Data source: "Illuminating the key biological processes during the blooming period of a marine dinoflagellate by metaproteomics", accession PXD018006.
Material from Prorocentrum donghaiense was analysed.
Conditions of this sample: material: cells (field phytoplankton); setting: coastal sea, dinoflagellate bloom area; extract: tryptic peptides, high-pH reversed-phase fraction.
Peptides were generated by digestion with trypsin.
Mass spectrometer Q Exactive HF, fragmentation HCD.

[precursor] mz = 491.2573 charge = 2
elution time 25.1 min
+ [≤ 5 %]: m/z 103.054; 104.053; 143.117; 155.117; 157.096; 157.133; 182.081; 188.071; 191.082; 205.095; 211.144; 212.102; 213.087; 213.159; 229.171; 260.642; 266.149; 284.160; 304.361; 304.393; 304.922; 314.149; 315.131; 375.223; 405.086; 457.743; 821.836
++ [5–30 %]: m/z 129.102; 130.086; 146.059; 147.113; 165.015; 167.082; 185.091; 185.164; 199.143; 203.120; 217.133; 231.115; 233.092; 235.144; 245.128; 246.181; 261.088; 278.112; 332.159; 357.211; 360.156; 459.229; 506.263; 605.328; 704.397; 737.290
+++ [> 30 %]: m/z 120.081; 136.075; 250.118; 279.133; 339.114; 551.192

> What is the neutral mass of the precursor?
980.500 Da, which is the difference m/z − 1.00728 multiplied by 2.

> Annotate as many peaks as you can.
104.05,M immonium
129.10,y1-H2O
130.09,y1-NH3
136.08,Y immonium
147.11,y1
246.18,y2
250.12,a2
261.09,b2-NH3
278.11,b2
357.21,y3-H2O
360.16,b3-NH3
375.22,y3
459.23,internal-VVME
506.26,y4
605.33,y5
704.40,y6

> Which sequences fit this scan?
NYVVMEVK
Posterior probability: 99%
Could also be: none

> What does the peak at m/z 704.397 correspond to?
The signal at m/z 704.397 is annotated y6: the last 6 residues (VVMEVK), charge 1+.